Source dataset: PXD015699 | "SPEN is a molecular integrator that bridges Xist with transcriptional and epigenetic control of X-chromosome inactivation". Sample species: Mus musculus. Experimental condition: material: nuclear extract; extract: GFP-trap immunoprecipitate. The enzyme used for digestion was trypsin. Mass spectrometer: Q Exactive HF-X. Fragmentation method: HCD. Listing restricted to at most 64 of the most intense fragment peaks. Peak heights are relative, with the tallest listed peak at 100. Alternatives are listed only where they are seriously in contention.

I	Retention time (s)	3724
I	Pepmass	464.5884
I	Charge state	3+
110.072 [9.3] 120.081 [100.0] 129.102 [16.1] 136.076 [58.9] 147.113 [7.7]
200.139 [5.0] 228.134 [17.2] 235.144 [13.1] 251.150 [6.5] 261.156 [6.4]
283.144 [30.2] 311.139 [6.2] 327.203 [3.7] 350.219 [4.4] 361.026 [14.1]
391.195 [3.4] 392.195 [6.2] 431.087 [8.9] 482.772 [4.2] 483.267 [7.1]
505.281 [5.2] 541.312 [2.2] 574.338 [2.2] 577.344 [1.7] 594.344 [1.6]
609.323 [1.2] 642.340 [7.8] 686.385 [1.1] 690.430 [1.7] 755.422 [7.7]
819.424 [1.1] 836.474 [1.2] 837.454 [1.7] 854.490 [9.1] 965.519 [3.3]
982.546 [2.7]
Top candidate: FYVQVLHLMNK
Conf.: 99%
Error: +0.2 ppm; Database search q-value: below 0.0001; Source protein: RNA-binding region-containing protein 3 (Rnpc3, Q3UZ01); Location: 182-192; Taxon: Mus musculus; Precursor neutral mass: 1390.743 Da; Order taken from the database: F1-Y2
Assigned peaks:
- 110.072: immonium H
- 120.081: immonium F
- 129.102: y1-H2O
- 136.076: immonium Y
- 147.113: y1
- 200.139: internal VQ-CO
- 228.134: internal VQ
- 251.150: internal LH
- 261.156: y2
- 283.144: a2
- 311.139: b2
- 327.203: internal VQV
- 350.219: internal VLH
- 391.195: internal YVQ
- 392.195: y3
- 483.267: y8-NH3++
- 505.281: y4
- 541.312: y9++
- 642.340: y5
- 755.422: y6
- 854.490: y7
- 965.519: y8-NH3
- 982.546: y8